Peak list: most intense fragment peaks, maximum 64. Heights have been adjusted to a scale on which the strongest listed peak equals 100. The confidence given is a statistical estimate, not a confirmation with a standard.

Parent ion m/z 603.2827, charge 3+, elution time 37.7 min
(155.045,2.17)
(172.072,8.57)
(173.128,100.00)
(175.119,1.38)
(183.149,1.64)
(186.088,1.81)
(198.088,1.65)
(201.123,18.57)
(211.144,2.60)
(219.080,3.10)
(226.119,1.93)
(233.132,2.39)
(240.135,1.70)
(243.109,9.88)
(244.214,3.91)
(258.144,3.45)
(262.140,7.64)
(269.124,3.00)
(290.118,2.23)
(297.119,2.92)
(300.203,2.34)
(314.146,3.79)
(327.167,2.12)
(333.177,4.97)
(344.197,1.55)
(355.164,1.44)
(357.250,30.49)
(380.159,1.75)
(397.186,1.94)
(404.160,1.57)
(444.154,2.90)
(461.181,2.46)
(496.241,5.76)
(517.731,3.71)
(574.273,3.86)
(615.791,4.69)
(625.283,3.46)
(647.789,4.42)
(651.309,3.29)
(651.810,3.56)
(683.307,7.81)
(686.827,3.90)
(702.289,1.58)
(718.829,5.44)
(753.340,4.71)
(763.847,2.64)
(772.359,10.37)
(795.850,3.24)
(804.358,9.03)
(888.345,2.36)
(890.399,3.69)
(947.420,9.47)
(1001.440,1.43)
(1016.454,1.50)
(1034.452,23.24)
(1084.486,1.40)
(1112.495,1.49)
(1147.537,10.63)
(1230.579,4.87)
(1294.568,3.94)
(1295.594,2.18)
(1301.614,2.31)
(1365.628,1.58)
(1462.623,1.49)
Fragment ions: [(262.14, "y(2)"), (333.18, "y(3)"), (496.24, "y(4)"), (625.28, "y(5)"), (753.34, "y(6)"), (890.40, "y(7)"), (947.42, "y(8)"), (1034.45, "y(9)"), (517.73, "y(9) 2+"), (1147.54, "y(10)"), (574.27, "y(10) 2+"), (1294.57, "y(11)"), (647.79, "y(11) 2+"), (683.31, "y(12) 2+"), (718.83, "y(13) 2+"), (804.36, "y(15) 2+"), (201.12, "b(2)"), (258.14, "b(3)"), (1230.58, "y(11)-CH4SO"), (615.79, "y(11)-CH4SO 2+"), (1301.61, "y(12)-CH4SO"), (651.31, "y(12)-CH4SO 2+"), (686.83, "y(13)-CH4SO 2+"), (772.36, "y(15)-CH4SO 2+"), (795.85, "y(15)-NH3 2+"), (240.14, "b(3)-H2O"), (355.16, "b(4)-NH3"), (173.13, "a(2)"), (172.07, "int GN"), (186.09, "int NA"), (219.08, "int AM[+15.9949]"), (243.11, "int GNA"), (290.12, "int AAM[+15.9949]"), (314.15, "int GNAA"), (404.16, "int NAAM[+15.9949]"), (651.81, "y(12)-CH4SO 2+ M+1")]
Putative IDs:
1. SLGNAAM[+15.9949]ISGHQEYADK	almost certain, 99%
Monoisotopic mass: 1806.8207 Da | Error: +3.1 ppm | Bond coverage: 14 of 16 | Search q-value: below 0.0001 | Protein: Coatomer alpha subunit, putative (EHI_088090, A0A8U0WPY0) | Protein positions: 656-672 | Species: Entamoeba histolytica | Observed mass: 1806.826 Da | Residues whose order the peaks leave open: S1-L2, D16-K17

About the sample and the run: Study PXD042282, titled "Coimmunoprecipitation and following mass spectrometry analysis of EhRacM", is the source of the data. The sample was sourced from Entamoeba histolytica HM-1:IMSS. Proteolysis: trypsin. Instrument of acquisition: Orbitrap Fusion Lumos.